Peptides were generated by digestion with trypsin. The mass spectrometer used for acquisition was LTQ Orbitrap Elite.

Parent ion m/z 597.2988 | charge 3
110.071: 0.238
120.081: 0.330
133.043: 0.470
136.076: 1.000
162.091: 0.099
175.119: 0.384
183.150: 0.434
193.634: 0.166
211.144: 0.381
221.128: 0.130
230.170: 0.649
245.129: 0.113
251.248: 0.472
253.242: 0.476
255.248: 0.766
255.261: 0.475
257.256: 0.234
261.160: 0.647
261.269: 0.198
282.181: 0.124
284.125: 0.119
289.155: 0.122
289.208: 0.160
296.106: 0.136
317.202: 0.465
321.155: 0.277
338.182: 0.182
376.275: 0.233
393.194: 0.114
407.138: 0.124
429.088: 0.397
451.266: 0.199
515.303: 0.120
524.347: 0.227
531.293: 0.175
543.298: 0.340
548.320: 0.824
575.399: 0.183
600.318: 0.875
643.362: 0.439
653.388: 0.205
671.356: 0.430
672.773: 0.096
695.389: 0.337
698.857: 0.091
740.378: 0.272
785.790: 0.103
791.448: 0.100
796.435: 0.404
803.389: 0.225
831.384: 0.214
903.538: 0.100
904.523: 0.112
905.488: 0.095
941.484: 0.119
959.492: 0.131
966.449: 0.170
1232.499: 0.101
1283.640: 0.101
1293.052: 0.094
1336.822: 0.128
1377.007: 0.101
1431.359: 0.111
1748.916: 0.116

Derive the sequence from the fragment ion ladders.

Precursor neutral mass is 1788.875 Da (m/z 597.2988, charge state 3+).

y series, read from the C-terminus, starting from water plus a proton (19.018):
y1 175.119: +156.101 = R
y2 338.182: +163.063 = Y
y3 451.266: +113.084 = L/I
y4 548.320: +97.054 = P
y5 695.389: +147.069 = F
y6 796.435: +101.046 = T
y7 959.492: +163.057 = Y
What is left from the last y ion to MH+: 830.39 = residues not identified by this step

b series, N-terminal end first, starting from the mass of a proton (1.007):
b1 317.202: +316.195 = S with the terminal +229.16
b3 543.298: +226.096 = possibly E + P (order not shown)
b4 600.318: +57.020 = G
b5 671.356: +71.038 = A
b6 831.384: +160.028 = C(+57.02)

Partial sequence: [+229.1629]-S<gap 226.096>GAC[+57.0215]YTFPLYR. I and L are not distinguished.

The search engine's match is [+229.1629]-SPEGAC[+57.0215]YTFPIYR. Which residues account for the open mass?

The gap of 226.096 is PE, calculated 226.095.
Calculated mass 1788.871 Da; observed 1788.875 Da.

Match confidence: confident, 99%
What each peak is:
* 120.08 = immonium F
* 133.04 = immonium C(cam)
* 136.08 = immonium Y
* 175.12 = y1
* 230.17 = whole tag
* 284.13 = int(PEG)
* 289.21 = a1
* 317.20 = b1
* 321.16 = y2-NH3
* 338.18 = y2
* 451.27 = y3
* 515.30 = a3
* 531.29 = y4-NH3
* 543.30 = b3
* 548.32 = y4
* 600.32 = b4
* 643.36 = a5
* 671.36 = b5
* 695.39 = y5
* 796.44 = y6
* 803.39 = a6
* 831.38 = b6
* 941.48 = y7-H2O
* 959.49 = y7